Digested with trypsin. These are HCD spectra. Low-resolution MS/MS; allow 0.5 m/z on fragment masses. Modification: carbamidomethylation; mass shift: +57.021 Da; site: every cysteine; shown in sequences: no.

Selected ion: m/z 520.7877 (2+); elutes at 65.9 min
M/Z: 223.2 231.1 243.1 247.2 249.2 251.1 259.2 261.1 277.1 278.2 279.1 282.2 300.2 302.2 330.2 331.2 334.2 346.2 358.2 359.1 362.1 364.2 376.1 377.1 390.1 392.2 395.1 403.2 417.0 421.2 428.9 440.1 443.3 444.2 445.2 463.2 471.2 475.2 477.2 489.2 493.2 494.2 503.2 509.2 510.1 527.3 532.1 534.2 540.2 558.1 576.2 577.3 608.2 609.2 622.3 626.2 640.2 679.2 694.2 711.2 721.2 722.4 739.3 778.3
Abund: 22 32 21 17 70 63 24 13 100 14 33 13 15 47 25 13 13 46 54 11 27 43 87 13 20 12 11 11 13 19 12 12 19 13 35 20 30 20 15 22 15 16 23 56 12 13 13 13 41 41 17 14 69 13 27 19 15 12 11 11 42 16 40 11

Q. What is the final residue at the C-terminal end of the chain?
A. Leucine or isoleucine, symbol L/I.

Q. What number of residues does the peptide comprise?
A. A total of 9 residues.

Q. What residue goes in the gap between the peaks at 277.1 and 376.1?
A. The residue matching the gap of 99.0 is valine (V), residue mass 99.1.

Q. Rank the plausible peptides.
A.
- EFVISYLGL (firm, 99%)

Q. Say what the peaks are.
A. a2 (249.2), b2 (277.1), y3 (302.2), b3-H2O (358.2), b3-H2O M+1 (359.1), b3 (376.1), b3 M+1 (377.1), b4-H2O (471.2), b4 (489.2), y5-H2O (534.2), b6 (739.3)

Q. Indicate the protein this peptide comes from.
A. Immunity protein YezG (yezG, C0H3X4), residues 143 to 151.